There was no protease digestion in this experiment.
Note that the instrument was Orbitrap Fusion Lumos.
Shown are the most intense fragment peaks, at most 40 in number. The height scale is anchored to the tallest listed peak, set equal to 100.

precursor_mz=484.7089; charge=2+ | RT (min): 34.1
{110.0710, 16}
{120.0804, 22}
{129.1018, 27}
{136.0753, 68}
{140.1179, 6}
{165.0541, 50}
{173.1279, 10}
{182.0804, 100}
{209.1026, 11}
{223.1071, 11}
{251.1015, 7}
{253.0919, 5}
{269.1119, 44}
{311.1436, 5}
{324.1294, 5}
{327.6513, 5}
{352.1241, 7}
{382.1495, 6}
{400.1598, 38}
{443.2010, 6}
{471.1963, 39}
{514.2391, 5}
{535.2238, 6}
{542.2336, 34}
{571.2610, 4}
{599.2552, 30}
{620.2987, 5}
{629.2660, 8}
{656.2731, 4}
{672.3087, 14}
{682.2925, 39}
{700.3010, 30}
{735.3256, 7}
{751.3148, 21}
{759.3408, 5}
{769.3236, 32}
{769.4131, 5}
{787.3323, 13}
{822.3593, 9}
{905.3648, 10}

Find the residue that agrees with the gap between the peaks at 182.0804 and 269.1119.
The residue mass of serine (S) is 87.0320, which matches the gap of 87.0315.

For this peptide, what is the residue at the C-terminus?
Tyrosine, i.e. Y.

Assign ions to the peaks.
y1 (182.0804); y2 (269.1119); b3 (400.1598); b4 (471.1963); b5 (542.2336); b6 (599.2552); b7 (700.3010); b8 (787.3323); y2-H2O (251.1015); b3-H2O (382.1495); b7-H2O (682.2925); b8-H2O (769.3236); a4 (443.2010); a5 (514.2391); a6 (571.2610); a7 (672.3087); a8 (759.3408); internal-HA (209.1026); internal-DH (253.0919); internal-DHA (324.1294); imm. H (110.0710); imm. F (120.0804); imm. Y (136.0753)

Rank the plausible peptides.
  FDHAAGTSY (99%)